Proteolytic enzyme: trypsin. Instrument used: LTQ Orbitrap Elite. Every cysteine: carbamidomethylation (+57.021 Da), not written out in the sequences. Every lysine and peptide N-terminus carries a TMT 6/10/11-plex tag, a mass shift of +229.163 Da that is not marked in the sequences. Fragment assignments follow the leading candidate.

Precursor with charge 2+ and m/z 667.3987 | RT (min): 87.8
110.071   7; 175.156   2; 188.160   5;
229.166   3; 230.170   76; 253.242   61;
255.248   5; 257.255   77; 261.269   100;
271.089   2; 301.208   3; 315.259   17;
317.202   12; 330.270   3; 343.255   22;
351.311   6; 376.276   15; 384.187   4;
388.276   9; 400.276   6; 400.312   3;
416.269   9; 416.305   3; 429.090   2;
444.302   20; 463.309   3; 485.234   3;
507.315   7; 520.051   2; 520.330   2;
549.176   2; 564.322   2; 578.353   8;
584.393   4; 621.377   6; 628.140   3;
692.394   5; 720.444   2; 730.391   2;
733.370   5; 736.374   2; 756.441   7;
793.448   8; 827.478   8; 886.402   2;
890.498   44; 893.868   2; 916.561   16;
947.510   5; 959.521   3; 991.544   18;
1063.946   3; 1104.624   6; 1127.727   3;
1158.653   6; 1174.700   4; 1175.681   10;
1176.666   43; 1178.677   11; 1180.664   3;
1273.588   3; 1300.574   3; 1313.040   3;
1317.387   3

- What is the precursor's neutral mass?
  That works out to 1332.783 Da: (m/z − 1.00728) × 2.

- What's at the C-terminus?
  Lysine, i.e. K.

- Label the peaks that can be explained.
  y1+ +K = 376.276, y2+ +M = 507.315, y3+ +A = 578.353, y4+ +N = 692.394, y5+ +T = 793.448, y6+ +P = 890.498, y7+ +T = 991.544, b1+ +I = 343.255, b2+ +T = 444.302, b5+ +PTN = 756.441, b6+ +A = 827.478, a1+ = 315.259, a2+ = 416.305, internal PTNA = 384.187, tag ion = 230.170

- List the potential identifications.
  ITPTNAMK (prob. 99%)
Likely interfering peptide: SVPVVTGSK (2+), giving b2+ = 416.269, y2+ = 463.309, y3+ = 520.330, y4+ = 621.377, y5+ = 720.444, y7+ = 916.561